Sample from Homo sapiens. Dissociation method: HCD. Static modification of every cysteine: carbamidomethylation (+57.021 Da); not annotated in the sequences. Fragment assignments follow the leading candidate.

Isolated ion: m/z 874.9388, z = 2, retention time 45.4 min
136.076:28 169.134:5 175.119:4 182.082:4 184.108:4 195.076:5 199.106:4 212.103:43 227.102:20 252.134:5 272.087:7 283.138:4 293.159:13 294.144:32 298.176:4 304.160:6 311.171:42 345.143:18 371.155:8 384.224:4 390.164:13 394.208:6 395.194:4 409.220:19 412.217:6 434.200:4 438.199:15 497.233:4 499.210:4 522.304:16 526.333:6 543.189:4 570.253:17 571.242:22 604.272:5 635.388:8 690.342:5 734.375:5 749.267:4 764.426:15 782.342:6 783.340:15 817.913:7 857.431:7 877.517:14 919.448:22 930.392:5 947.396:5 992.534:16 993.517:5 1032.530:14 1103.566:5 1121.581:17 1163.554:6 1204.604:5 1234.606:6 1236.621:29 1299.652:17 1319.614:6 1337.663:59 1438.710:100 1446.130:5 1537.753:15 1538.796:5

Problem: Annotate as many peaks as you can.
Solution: y1 +R (175.119), y3 +FS (409.220), y4 +I (522.304), y5 +I (635.388), y6 +E (764.426), y7 +L (877.517), y8 +D (992.534), y9 +E (1121.581), y10 +D (1236.621), y11 +T (1337.663), y12 +T (1438.710), y13 +V (1537.753), y14^2 +P (817.913), b2 +NP (212.103), b3 +V (311.171), b4 +T (412.217), y9-H2O (1103.566), b2-NH3 (195.076), b3-H2O (293.159), b3-NH3 (294.144), b4-H2O (394.208), b4-NH3 (395.194), a2 (184.108), a4 (384.224), internal PVT (298.176)

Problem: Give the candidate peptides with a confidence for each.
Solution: NPVTTDEDLEIIFSR (confidence 99%)